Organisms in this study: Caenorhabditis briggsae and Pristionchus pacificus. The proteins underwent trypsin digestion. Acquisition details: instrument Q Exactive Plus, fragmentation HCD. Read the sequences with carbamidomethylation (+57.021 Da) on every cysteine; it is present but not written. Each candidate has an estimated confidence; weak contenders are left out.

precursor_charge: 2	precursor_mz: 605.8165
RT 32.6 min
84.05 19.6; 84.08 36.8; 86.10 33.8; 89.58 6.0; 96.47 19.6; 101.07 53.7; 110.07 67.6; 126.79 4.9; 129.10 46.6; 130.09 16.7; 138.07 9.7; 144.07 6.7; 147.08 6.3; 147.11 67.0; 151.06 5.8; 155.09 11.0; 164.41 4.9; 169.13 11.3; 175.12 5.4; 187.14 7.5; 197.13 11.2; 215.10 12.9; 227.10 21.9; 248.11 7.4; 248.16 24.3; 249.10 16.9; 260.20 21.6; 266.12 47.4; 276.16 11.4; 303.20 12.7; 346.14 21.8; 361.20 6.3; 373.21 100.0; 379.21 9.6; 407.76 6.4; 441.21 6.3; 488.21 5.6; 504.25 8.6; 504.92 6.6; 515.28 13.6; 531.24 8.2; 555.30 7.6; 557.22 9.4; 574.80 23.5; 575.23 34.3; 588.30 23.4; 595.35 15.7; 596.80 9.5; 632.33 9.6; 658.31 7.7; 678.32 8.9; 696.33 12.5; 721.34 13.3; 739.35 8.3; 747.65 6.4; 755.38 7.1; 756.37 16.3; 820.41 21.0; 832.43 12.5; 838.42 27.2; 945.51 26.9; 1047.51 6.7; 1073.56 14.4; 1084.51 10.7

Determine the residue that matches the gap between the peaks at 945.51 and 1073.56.
The distance between the peaks is 128.05, which fits the residue mass of glutamine (Q), 128.06.

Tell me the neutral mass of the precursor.
The expression (m/z − 1.00728) × 2 evaluates to 1209.618 Da.

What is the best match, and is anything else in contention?
HQIMQTVPEK
P(correct): 99%
Also possible: none in contention

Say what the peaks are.
y1 = 147.11; y2 = 276.16; y3 = 373.21; y8 = 945.51; y9 = 1073.56; b2 = 266.12; b3 = 379.21; b6 = 739.35; b7 = 838.42; y1-H2O = 129.10; y1-NH3 = 130.09; b2-H2O = 248.11; b2-NH3 = 249.10; b3-H2O = 361.20; b6-H2O = 721.34; b7-H2O = 820.41; int(VP-CO) = 169.13; int(VP) = 197.13; int(PE) = 227.10; immonium E-H2O = 84.05; immonium K-NH3 = 84.08; immonium L/I = 86.10; immonium Q = 101.07; immonium H = 110.07

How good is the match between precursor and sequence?
The deviation from the calculated m/z of 605.8161 is +0.7 ppm.